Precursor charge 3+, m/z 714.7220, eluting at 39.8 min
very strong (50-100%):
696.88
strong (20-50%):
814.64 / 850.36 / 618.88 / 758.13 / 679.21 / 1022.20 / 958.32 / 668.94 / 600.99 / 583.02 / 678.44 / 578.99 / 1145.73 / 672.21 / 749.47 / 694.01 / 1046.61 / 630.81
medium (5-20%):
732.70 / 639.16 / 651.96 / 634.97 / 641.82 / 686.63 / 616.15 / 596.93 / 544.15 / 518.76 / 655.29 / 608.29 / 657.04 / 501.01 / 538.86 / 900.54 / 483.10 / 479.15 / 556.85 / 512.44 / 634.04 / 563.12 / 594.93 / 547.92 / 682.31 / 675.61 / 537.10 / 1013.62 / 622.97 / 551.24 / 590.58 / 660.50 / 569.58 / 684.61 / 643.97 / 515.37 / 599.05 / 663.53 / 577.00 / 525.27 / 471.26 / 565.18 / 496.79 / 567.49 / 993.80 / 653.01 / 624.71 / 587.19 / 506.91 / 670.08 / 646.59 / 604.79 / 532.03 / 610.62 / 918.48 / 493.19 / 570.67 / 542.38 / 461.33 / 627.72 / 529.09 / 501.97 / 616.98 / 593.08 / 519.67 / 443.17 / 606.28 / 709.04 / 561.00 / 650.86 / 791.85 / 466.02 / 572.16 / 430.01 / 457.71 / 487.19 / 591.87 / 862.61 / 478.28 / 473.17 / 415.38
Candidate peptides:
- VGADTALQQIVQTVKEAQSR | high, 99%
Mods: none
Molecular formula: C90H156N28O32
Monoisotopic mass: 2141.1440 Da
Cleavages seen: 12 of 19
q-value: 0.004
Neutral mass: 2141.144 Da
Annotated peaks:
461.33 y4
515.37 b6
663.53 b13++
694.01 y12++
758.13 y13++
814.64 y14++
850.36 y15++
900.54 y16++ or y8-H2O
918.48 y8
958.32 y17++
993.80 y18++
1022.20 y19++
1046.61 y9
1145.73 y10

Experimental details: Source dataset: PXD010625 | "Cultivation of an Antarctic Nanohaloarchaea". Sample conditions: run type: fraction series; organism: Candidatus Nanohaloarchaeum antarcticus with Halorubrum lacusprofundi (enrichment co-culture); material: cells (whole cell protein extract); extract: SDS-PAGE gel slice, in-gel trypsin digest; fraction: gel slice 175-315 kDa. Proteins were proteolysed with trypsin. MS instrument: Orbitrap Fusion Lumos. Expect fragment mass errors of up to 0.5 m/z.